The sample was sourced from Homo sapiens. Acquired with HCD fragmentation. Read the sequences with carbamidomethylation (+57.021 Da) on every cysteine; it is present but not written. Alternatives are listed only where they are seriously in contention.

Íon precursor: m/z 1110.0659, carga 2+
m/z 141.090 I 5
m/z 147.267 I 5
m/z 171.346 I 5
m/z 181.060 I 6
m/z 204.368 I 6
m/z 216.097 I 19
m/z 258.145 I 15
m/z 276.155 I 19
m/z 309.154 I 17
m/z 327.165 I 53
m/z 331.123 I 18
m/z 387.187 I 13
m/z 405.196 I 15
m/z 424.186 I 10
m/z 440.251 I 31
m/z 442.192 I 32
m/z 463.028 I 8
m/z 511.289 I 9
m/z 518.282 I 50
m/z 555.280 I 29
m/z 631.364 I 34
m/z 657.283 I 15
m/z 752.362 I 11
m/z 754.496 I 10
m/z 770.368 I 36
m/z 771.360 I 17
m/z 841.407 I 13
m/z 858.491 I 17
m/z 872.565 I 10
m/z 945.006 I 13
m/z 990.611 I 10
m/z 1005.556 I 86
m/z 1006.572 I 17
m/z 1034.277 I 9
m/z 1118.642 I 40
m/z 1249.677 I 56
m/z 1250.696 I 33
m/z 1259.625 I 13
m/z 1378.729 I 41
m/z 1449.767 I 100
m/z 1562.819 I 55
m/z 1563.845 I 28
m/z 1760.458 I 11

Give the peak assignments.
y12 at 1449.767 | y8 at 1005.556 | y10 at 1249.677 | internal-PTQ at 327.165 | y4 at 518.282 | y11 at 1378.729 | y9 at 1118.642 | b7 at 770.368 | y5 at 631.364 | internal-QDPT at 442.192 | internal-PTQL at 440.251 | y2 at 276.155 | b2 at 216.097 | b3 at 331.123 | internal-PTQ-H2O at 309.154 | y7 at 858.491 | y2-H2O at 258.145 | b6 at 657.283 | y3 at 405.196 | y16 2+ at 945.006 | y3-H2O at 387.187 | b8 at 841.407 | b7-H2O at 752.362 | internal-PTQLA at 511.289

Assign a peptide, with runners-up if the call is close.
SQDPTQLAEMIFNLLLEEK, probability 99%

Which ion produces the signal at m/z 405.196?
The ion observed at m/z 405.196 is y3. It represents the last 3 residues (EEK), charge 1+.